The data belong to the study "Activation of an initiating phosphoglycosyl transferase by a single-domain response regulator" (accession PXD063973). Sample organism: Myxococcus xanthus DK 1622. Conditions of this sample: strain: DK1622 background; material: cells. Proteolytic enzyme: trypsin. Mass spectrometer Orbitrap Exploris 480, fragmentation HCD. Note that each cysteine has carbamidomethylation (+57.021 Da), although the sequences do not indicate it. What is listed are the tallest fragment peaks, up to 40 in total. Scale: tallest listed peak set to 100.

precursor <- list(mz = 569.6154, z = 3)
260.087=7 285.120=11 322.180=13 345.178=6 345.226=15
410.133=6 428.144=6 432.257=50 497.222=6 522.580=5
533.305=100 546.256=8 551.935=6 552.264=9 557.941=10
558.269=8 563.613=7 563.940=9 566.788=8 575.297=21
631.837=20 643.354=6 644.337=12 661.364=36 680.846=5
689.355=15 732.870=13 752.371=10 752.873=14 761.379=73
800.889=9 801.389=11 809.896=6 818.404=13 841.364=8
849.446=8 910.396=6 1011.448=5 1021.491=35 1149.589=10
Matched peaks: 345.23 [y3]; 432.26 [y4]; 533.31 [y5]; 661.36 [y6]; 849.45 [y8]; 1021.49 [y10]; 1149.59 [y11]; 575.30 [y11^2]; 631.84 [y12^2]; 689.36 [y13^2]; 732.87 [y14^2]; 761.38 [y15^2]; 818.40 [y16^2]; 643.35 [y6-18]; 644.34 [y6-17]; 322.18 [y6-18^2]; 566.79 [y11-17^2]; 680.85 [y13-17^2]; 752.37 [y15-18^2]; 752.87 [y15-17^2]; 809.90 [y16-17^2]; 428.14 [b5-17]; 841.36 [b9-17]; 563.61 [precursor-18^3]; 563.94 [precursor-17^3]; 260.09 [internal GSD]
Peptide: ANGSDIKGDSTQTSLGR
Est. probability: 99%
Modifications: none; Chemical formula: C67H115N23O29; Calculated monoisotopic mass: 1705.8231 Da; Matched intensity: 83%; Bonds covered: 12 of 16; Protein: Protein ImpD (MXAN_4809, Q1D303); Taxon: Myxococcus xanthus; Residues the ladder does not order: G8-D9, S10-T11, L15-R17